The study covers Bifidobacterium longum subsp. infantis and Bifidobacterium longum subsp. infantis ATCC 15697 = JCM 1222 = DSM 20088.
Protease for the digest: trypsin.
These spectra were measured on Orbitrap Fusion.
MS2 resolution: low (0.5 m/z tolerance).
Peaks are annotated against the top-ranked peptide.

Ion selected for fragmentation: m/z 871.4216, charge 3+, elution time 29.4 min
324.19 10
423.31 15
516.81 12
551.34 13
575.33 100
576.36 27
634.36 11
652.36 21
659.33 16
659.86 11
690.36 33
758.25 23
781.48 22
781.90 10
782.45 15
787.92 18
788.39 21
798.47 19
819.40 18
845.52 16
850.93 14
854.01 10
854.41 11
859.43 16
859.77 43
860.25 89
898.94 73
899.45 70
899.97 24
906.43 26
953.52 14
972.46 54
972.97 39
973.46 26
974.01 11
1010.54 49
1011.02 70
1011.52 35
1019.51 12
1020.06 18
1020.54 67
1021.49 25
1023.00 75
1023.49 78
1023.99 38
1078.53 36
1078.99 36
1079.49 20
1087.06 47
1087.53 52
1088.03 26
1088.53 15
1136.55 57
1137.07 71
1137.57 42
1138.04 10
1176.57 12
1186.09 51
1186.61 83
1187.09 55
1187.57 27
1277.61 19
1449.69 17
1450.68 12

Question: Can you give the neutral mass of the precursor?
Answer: 2611.243 Da, found by subtracting 1.00728 from the m/z and multiplying the difference by 3.

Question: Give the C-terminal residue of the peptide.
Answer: Arginine, symbol R.

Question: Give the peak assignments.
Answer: y_5 = 575.33, y_6 = 690.36, y_7 = 819.40, y_8 = 906.43, y_9 = 1020.54, y_11 = 1176.57, y_12 = 1277.61, y_14 = 1449.69, y_15²⁺ = 781.90, y_17²⁺ = 898.94, y_18²⁺ = 972.46, y_19²⁺ = 1023.00, y_20²⁺ = 1087.06, y_21²⁺ = 1136.55, y_21³⁺ = 758.25, y_22²⁺ = 1186.09, b_16²⁺ = 854.41, b_19²⁺ = 1019.51, b_3-NH3 = 324.19, b_4-NH3 = 423.31, b_5-NH3 = 551.34, b_6-NH3 = 652.36, b_7-H2O = 798.47, b_15-H2O²⁺ = 787.92, b_19-H2O²⁺ = 1010.54, y_5+i = 576.36, y_9+i = 1021.49, y_14+i = 1450.68

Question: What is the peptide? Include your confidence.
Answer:
#1 QIVVQTFPHIGDTGVNSEDPESSR, probability 99%

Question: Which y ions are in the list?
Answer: y5, y6, y7, y8, y9, y11, y12, y14, y15, y17, y18, y19, y20, y21 and y22.

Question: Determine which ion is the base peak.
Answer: Ion y_5 is the peak at m/z 575.33: the last 5 residues (PESSR), charge 1+.